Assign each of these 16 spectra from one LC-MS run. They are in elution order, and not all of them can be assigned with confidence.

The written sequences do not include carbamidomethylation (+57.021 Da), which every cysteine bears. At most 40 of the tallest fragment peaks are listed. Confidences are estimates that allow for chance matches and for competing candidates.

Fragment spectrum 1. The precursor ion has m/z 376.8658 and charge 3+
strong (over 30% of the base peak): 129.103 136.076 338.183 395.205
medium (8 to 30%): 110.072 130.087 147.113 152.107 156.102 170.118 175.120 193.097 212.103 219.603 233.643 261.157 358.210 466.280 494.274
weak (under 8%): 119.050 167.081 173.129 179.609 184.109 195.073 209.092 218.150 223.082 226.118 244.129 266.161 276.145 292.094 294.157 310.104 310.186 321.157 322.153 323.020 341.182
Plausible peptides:
1) K[+72.0211]HGVYNPNK	likely
Observed mass: 1127.576 Da
Assigned peaks: 147.113 -> y1, 261.157 -> y2, 358.210 -> y3, 179.609 -> y3(2+), 338.183 -> b2, 395.205 -> b3, 494.274 -> b4, 129.103 -> y1-H2O, 130.087 -> y1-NH3, 244.129 -> y2-NH3, 341.182 -> y3-NH3, 321.157 -> b2-NH3, 173.129 -> a1, 310.186 -> a2, 466.280 -> a4, 184.109 -> int(NP-CO), 212.103 -> int(NP), 294.157 -> int(HGV), 110.072 -> Imm-H, 136.076 -> Imm-Y

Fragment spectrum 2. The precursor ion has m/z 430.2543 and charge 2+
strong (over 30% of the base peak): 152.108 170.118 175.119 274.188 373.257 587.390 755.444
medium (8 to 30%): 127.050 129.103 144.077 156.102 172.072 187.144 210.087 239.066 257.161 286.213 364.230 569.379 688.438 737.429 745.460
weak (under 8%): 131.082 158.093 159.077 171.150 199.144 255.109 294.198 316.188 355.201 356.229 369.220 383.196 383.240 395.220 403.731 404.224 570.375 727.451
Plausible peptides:
1) NGTK[+86.0368]VVR	very likely
PTMs: hydroxyisobutyrylation on K4
Molecular formula: C36H66N12O12
Species: Mus musculus
Observed mass: 858.494 Da
Assigned peaks: 175.119 -> y1, 274.188 -> y2, 373.257 -> y3, 587.390 -> y4, 294.198 -> y4(2+), 688.438 -> y5, 745.460 -> y6, 172.072 -> b2, 158.093 -> y1-NH3, 257.161 -> y2-NH3, 356.229 -> y3-NH3, 569.379 -> y4-H2O, 727.451 -> y6-H2O, 364.230 -> y6-H2O(2+), 255.109 -> b3-H2O, 144.077 -> a2, 131.082 -> int(GT-CO), 159.077 -> int(GT), 171.150 -> int(VV-CO), 199.144 -> int(VV), 316.188 -> int(TK[+86.0368])

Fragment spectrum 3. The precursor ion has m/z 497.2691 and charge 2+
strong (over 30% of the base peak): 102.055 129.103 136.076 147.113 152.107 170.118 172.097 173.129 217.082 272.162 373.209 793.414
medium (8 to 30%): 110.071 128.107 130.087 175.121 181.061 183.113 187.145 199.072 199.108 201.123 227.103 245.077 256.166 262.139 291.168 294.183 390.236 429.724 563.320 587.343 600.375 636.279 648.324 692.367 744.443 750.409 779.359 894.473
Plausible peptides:
1) VTTEAK[+86.0368]MK	very likely
PTMs: hydroxyisobutyrylation on K6
Molecular formula: C42H76N10O15S
Species: Mus musculus
Observed mass: 992.524 Da
Assigned peaks: 147.113 -> y1, 563.320 -> y4, 692.367 -> y5, 793.414 -> y6, 201.123 -> b2, 129.103 -> y1-H2O, 130.087 -> y1-NH3, 183.113 -> b2-H2O, 173.129 -> a2, 102.055 -> Imm-E

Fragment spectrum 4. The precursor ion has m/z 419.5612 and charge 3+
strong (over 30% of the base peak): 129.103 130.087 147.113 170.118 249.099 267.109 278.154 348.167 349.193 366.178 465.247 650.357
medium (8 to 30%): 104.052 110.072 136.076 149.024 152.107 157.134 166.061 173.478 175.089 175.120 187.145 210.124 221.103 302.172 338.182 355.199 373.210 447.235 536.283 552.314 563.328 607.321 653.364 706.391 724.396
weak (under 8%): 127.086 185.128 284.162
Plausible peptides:
1) EHVVAASK[+86.0368]AMK	very likely
PTMs: hydroxyisobutyrylation on K8
Molecular formula: C54H93N15O17S
Species: Mus musculus
Observed mass: 1255.662 Da
Assigned peaks: 147.113 -> y1, 278.154 -> y2, 349.193 -> y3, 563.328 -> y4, 650.357 -> y5, 267.109 -> b2, 366.178 -> b3, 465.247 -> b4, 536.283 -> b5, 607.321 -> b6, 129.103 -> y1-H2O, 130.087 -> y1-NH3, 249.099 -> b2-H2O, 348.167 -> b3-H2O, 447.235 -> b4-H2O, 338.182 -> a3, 284.162 -> int(SK[+86.0368]-H2O), 302.172 -> int(SK[+86.0368]), 355.199 -> int(ASK[+86.0368]-H2O), 373.210 -> int(ASK[+86.0368]), 104.052 -> Imm-M, 110.072 -> Imm-H

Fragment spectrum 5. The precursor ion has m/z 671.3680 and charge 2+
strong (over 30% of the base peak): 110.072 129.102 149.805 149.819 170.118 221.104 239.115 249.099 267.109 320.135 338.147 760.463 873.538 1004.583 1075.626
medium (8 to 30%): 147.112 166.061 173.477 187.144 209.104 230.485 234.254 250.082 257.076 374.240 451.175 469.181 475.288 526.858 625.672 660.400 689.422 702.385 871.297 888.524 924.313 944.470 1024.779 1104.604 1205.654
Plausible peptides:
1) EHAMLAK[+86.0368]TAGVK	very likely
PTMs: hydroxyisobutyrylation on K7
Molecular formula: C58H100N16O18S
Observed mass: 1340.721 Da
Assigned peaks: 147.112 -> y1, 374.240 -> y4, 475.288 -> y5, 689.422 -> y6, 760.463 -> y7, 873.538 -> y8, 1004.583 -> y9, 1075.626 -> y10, 267.109 -> b2, 338.147 -> b3, 469.181 -> b4, 129.102 -> y1-H2O, 249.099 -> b2-H2O, 320.135 -> b3-H2O, 451.175 -> b4-H2O, 239.115 -> a2, 209.104 -> int(HA), 110.072 -> Imm-H

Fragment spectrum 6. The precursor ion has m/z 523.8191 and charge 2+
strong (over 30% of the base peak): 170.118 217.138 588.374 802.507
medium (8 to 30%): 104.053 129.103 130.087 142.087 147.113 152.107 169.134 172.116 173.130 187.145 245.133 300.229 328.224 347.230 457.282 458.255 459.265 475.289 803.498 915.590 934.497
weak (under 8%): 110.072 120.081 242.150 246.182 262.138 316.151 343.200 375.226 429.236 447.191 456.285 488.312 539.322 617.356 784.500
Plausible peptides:
1) MLK[+86.0368]IQTVK	very likely
PTMs: hydroxyisobutyrylation on K3
Molecular formula: C47H87N11O13S
Species: Mus musculus
Observed mass: 1045.624 Da
Assigned peaks: 147.113 -> y1, 246.182 -> y2, 347.230 -> y3, 475.289 -> y4, 588.374 -> y5, 802.507 -> y6, 915.590 -> y7, 245.133 -> b2, 459.265 -> b3, 129.103 -> y1-H2O, 130.087 -> y1-NH3, 457.282 -> y4-H2O, 784.500 -> y6-H2O, 217.138 -> a2, 242.150 -> int(IQ), 300.229 -> int(LK[+86.0368]-CO), 328.224 -> int(LK[+86.0368]), 343.200 -> int(IQT), 456.285 -> int(K[+86.0368]IQ), 104.053 -> Imm-M

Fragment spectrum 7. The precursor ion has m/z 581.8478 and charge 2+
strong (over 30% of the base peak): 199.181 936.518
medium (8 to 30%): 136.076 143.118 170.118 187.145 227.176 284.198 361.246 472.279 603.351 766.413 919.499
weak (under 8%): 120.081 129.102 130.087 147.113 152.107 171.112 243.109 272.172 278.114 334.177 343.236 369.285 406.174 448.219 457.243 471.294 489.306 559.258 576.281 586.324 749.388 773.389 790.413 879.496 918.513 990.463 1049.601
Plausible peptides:
1) LIGLYNQK[+86.0368]K	very likely
PTMs: hydroxyisobutyrylation on K8
Molecular formula: C54H91N13O15
Observed mass: 1161.681 Da
Assigned peaks: 147.113 -> y1, 361.246 -> y2, 489.306 -> y3, 603.351 -> y4, 766.413 -> y5, 879.496 -> y6, 936.518 -> y7, 1049.601 -> y8, 227.176 -> b2, 284.198 -> b3, 129.102 -> y1-H2O, 130.087 -> y1-NH3, 343.236 -> y2-H2O, 471.294 -> y3-H2O, 472.279 -> y3-NH3, 586.324 -> y4-NH3, 749.388 -> y5-NH3, 919.499 -> y7-NH3, 199.181 -> a2, 143.118 -> int(IG-CO), 171.112 -> int(IG), 243.109 -> int(NQ), 278.114 -> int(YN), 334.177 -> int(GLY), 406.174 -> int(YNQ), 448.219 -> int(GLYN), 457.243 -> int(NQK[+86.0368]), 136.076 -> Imm-Y

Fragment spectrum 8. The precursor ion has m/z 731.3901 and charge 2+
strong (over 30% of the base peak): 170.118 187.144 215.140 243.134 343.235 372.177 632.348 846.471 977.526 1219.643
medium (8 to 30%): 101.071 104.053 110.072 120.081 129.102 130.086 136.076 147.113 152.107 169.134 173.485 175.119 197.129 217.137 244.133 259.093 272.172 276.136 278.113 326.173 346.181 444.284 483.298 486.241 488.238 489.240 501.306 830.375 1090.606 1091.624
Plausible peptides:
1) LEELMK[+86.0368]MGTPVK	very likely
PTMs: hydroxyisobutyrylation on K6
Molecular formula: C64H112N14O20S2
Species: Mus musculus
Observed mass: 1460.766 Da
Assigned peaks: 147.113 -> y1, 343.235 -> y3, 444.284 -> y4, 501.306 -> y5, 632.348 -> y6, 846.471 -> y7, 977.526 -> y8, 1090.606 -> y9, 1219.643 -> y10, 243.134 -> b2, 372.177 -> b3, 129.102 -> y1-H2O, 130.086 -> y1-NH3, 483.298 -> y5-H2O, 215.140 -> a2, 169.134 -> int(PV-CO), 197.129 -> int(PV), 259.093 -> int(EE), 346.181 -> int(MK[+86.0368]), 104.053 -> Imm-M

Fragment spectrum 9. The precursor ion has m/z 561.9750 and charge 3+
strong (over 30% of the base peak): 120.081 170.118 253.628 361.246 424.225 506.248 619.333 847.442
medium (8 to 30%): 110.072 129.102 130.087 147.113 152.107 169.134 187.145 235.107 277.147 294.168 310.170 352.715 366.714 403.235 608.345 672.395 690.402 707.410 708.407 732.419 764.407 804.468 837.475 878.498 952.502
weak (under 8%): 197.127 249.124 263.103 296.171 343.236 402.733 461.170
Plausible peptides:
1) HRPDLLDFESLK[+86.0368]K	very likely
PTMs: hydroxyisobutyrylation on K12
Molecular formula: C76H122N20O23
Species: Mus musculus
Observed mass: 1682.903 Da
Assigned peaks: 147.113 -> y1, 361.246 -> y2, 690.402 -> y5, 837.475 -> y6, 952.502 -> y7, 294.168 -> b2, 506.248 -> b4, 253.628 -> b4(2+), 619.333 -> b5, 310.170 -> b5(2+), 732.419 -> b6, 366.714 -> b6(2+), 847.442 -> b7, 424.225 -> b7(2+), 129.102 -> y1-H2O, 130.087 -> y1-NH3, 343.236 -> y2-H2O, 672.395 -> y5-H2O, 235.107 -> int(DF-CO), 263.103 -> int(DF), 110.072 -> Imm-H, 120.081 -> Imm-F

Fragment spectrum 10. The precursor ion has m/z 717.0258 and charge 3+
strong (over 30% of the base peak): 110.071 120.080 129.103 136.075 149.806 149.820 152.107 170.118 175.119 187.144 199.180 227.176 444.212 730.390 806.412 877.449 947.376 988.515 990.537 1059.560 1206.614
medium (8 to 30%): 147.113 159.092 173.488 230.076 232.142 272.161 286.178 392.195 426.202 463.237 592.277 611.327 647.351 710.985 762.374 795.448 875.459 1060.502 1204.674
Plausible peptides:
1) WKDSDEADLVLAK[+86.0368]EANMK	toss-up
Observed mass: 2148.056 Da
Assigned peaks: 147.113 -> y1, 392.195 -> y3, 463.237 -> y4, 592.277 -> y5, 806.412 -> y6, 877.449 -> y7, 990.537 -> y8, 947.376 -> b8, 129.103 -> y1-H2O, 159.092 -> Imm-W

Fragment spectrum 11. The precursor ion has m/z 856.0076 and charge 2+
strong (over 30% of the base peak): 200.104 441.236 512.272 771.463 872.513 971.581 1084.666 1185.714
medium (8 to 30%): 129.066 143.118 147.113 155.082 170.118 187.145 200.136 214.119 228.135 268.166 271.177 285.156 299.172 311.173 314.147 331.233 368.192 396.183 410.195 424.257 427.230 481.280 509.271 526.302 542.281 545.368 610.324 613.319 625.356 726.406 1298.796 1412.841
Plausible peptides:
1) GAAVNLTLVTPEK[+86.0368]AIK	very likely
PTMs: hydroxyisobutyrylation on K13
Molecular formula: C77H135N19O24
Observed mass: 1710.001 Da
Assigned peaks: 147.113 -> y1, 331.233 -> y3, 545.368 -> y4, 771.463 -> y6, 872.513 -> y7, 971.581 -> y8, 1084.666 -> y9, 1185.714 -> y10, 1298.796 -> y11, 1412.841 -> y12, 129.066 -> b2, 200.104 -> b3, 299.172 -> b4, 526.302 -> b6, 726.406 -> b14(2+), 509.271 -> b6-NH3, 610.324 -> b7-NH3, 271.177 -> a4, 214.119 -> int(VN), 228.135 -> int(NL), 285.156 -> int(AVN), 441.236 -> int(PEK[+86.0368]), 512.272 -> int(PEK[+86.0368]A), 542.281 -> int(TPEK[+86.0368]), 625.356 -> int(PEK[+86.0368]AI)

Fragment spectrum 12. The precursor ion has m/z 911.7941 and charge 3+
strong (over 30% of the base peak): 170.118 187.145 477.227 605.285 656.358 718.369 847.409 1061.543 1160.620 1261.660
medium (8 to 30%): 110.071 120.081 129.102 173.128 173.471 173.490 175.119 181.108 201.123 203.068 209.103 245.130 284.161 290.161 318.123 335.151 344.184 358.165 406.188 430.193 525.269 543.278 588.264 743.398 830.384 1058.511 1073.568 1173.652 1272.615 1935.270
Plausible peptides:
1) ADDKLISEEGVDSLTVK[+86.0368]ELQAACR	very likely
PTMs: hydroxyisobutyrylation on K17
Molecular formula: C114H193N31O44S
Species: Mus musculus
Observed mass: 2732.360 Da
Assigned peaks: 175.119 -> y1, 335.151 -> y2, 406.188 -> y3, 477.227 -> y4, 605.285 -> y5, 718.369 -> y6, 847.409 -> y7, 1061.543 -> y8, 1160.620 -> y9, 1261.660 -> y10, 430.193 -> b4, 543.278 -> b5, 656.358 -> b6, 743.398 -> b7, 1058.511 -> b10, 1272.615 -> b12, 318.123 -> y2-NH3, 588.264 -> y5-NH3, 830.384 -> y7-NH3, 525.269 -> b5-H2O, 173.128 -> int(IS-CO), 201.123 -> int(IS), 203.068 -> int(DS), 344.184 -> int(K[+86.0368]E)

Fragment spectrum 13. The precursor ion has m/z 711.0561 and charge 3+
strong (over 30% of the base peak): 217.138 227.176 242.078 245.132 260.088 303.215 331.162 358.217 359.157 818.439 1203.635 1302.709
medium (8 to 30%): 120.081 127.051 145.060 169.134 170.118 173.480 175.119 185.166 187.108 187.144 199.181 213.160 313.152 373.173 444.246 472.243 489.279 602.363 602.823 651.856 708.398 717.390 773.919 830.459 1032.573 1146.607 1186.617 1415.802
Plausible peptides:
1) GSDVIIMLVGNK[+86.0368]TDLADKR	very likely
PTMs: hydroxyisobutyrylation on K12
Molecular formula: C91H159N25O31S
Observed mass: 2130.146 Da
Assigned peaks: 175.119 -> y1, 303.215 -> y2, 489.279 -> y4, 602.363 -> y5, 717.390 -> y6, 818.439 -> y7, 1032.573 -> y8, 1146.607 -> y9, 1203.635 -> y10, 1302.709 -> y11, 651.856 -> y11(2+), 1415.802 -> y12, 708.398 -> y12(2+), 773.919 -> y13(2+), 830.459 -> y14(2+), 145.060 -> b2, 260.088 -> b3, 359.157 -> b4, 472.243 -> b5, 1186.617 -> y10-NH3, 127.051 -> b2-H2O, 242.078 -> b3-H2O, 331.162 -> a4, 444.246 -> a5, 185.166 -> int(VI-CO), 199.181 -> int(II-CO), 213.160 -> int(VI), 217.138 -> int(IM-CO), 227.176 -> int(II), 245.132 -> int(IM), 358.217 -> int(IIM)

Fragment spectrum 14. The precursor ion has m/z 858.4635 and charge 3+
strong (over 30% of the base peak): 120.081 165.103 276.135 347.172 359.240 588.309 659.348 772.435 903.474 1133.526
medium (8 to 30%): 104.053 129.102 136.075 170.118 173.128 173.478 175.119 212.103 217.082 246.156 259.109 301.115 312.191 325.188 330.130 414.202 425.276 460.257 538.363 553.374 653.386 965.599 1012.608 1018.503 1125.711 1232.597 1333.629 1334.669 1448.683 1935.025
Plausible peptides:
1) FQALKPK[+86.0368]LLDTVDDMLANDIAR	toss-up
2) FQALK[+86.0368]PKLLDTVDDMLANDIAR	long shot
The fragments leave the site open.
Species: Mus musculus
Observed mass: 2572.369 Da
Assigned peaks, taking the likeliest candidate: 175.119 -> y1, 246.156 -> y2, 359.240 -> y3, 588.309 -> y5, 659.348 -> y6, 772.435 -> y7, 903.474 -> y8, 1018.503 -> y9, 1133.526 -> y10, 1232.597 -> y11, 1333.629 -> y12, 1448.683 -> y13, 276.135 -> b2, 347.172 -> b3, 460.257 -> b4, 1012.608 -> b8, 1125.711 -> b9, 259.109 -> b2-NH3, 217.082 -> int(DT), 301.115 -> int(AND), 312.191 -> int(PK[+86.0368]), 330.130 -> int(VDD), 414.202 -> int(LAND), 425.276 -> int(PK[+86.0368]L), 538.363 -> int(PK[+86.0368]LL), 553.374 -> int(LKPK[+86.0368]), 653.386 -> int(PK[+86.0368]LLD), 104.053 -> Imm-M, 120.081 -> Imm-F

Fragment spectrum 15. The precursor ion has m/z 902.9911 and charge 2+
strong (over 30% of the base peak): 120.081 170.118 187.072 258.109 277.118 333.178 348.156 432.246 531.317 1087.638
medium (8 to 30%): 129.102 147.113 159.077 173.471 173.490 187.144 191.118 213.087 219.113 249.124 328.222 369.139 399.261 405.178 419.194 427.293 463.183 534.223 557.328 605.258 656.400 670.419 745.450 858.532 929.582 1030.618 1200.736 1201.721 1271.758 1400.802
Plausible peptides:
1) DAAFEALGTALK[+86.0368]VVGEK	very likely
PTMs: hydroxyisobutyrylation on K12
Molecular formula: C81H133N19O27
Species: Mus musculus
Observed mass: 1803.968 Da
Assigned peaks: 147.113 -> y1, 333.178 -> y3, 432.246 -> y4, 531.317 -> y5, 745.450 -> y6, 858.532 -> y7, 1030.618 -> y9, 1087.638 -> y10, 1271.758 -> y12, 1400.802 -> y13, 187.072 -> b2, 258.109 -> b3, 405.178 -> b4, 534.223 -> b5, 605.258 -> b6, 129.102 -> y1-H2O, 159.077 -> a2, 191.118 -> int(AF-CO), 219.113 -> int(AF), 249.124 -> int(FE-CO), 277.118 -> int(FE), 328.222 -> int(LK[+86.0368]), 348.156 -> int(AFE), 399.261 -> int(ALK[+86.0368]), 419.194 -> int(AAFE), 427.293 -> int(LK[+86.0368]V), 120.081 -> Imm-F

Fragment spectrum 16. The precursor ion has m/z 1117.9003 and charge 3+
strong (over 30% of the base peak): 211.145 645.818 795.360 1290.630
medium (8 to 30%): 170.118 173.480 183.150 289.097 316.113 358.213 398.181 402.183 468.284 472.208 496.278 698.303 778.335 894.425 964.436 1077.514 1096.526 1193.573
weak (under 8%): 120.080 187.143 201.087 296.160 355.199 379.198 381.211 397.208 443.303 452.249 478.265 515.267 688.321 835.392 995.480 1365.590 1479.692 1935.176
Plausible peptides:
1) AEDASK[+86.0368]FELCQLLPLFLPPTTVPPECHR	likely
Observed mass: 3350.679 Da
Assigned peaks: 472.208 -> y3, 698.303 -> y5, 795.360 -> y6, 398.181 -> y6(2+), 894.425 -> y7, 995.480 -> y8, 1096.526 -> y9, 1193.573 -> y10, 1290.630 -> y11, 645.818 -> y11(2+), 201.087 -> b2, 316.113 -> b3, 688.321 -> b6, 835.392 -> b7, 964.436 -> b8, 1077.514 -> b9, 1365.590 -> b11, 778.335 -> y6-NH3, 183.150 -> int(LP-CO), 211.145 -> int(LP), 289.097 -> int(CQ), 296.160 -> int(PPT), 358.213 -> int(PLF), 397.208 -> int(PPTT), 402.183 -> int(LCQ), 496.278 -> int(PPTTV), 515.267 -> int(LCQL), 120.080 -> Imm-F

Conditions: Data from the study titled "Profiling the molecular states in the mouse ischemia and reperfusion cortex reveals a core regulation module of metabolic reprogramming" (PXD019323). Origin (species): Mus musculus. Digestion protease: trypsin. Note that the data were acquired on Q Exactive Plus with HCD fragmentation.